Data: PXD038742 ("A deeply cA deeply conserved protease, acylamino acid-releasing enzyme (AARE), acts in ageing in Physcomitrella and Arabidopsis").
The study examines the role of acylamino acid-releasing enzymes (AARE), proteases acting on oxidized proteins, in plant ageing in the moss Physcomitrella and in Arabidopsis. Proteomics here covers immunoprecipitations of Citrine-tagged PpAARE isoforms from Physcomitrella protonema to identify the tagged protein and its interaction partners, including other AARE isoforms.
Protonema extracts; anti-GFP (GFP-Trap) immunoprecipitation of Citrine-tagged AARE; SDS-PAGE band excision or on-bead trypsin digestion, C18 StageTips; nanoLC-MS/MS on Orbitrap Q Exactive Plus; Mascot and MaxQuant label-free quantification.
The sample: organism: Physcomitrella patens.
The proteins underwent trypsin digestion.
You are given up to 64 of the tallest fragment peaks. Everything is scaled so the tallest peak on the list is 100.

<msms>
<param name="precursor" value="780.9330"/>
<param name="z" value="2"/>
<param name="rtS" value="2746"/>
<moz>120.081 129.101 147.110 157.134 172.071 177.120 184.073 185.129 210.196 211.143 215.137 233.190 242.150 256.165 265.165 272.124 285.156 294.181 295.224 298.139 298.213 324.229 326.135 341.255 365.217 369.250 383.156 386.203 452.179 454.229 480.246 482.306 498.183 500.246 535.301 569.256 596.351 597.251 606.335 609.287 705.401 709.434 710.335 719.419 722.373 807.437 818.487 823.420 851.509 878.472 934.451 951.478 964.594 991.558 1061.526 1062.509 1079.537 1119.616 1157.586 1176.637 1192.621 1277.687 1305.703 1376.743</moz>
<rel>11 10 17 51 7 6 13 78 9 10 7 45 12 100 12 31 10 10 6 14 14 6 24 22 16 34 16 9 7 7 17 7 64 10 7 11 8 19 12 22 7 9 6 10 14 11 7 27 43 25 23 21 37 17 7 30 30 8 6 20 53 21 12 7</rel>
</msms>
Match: ALAILQQTIEDAFK
How sure: near certain
Modifications: none | Error: -2.9 ppm | Intensity explained: 52% | Bond coverage: 12 of 13 | Residues the ladder does not order: A1-L2
Fragment annotation:
120.08 immonium F
129.10 y1-18
147.11 y1
157.13 a2
185.13 b2
215.14 TI internal
242.15 LQ internal
256.17 b3
294.18 y2
298.21 LAI internal
341.26 a4
365.22 y3
369.25 b4
480.25 y4
609.29 y5
722.37 y6
823.42 y7
934.45 y8-17
951.48 y8
1061.53 y9-18
1062.51 y9-17
1079.54 y9
1192.62 y10
1305.70 y11
1376.74 y12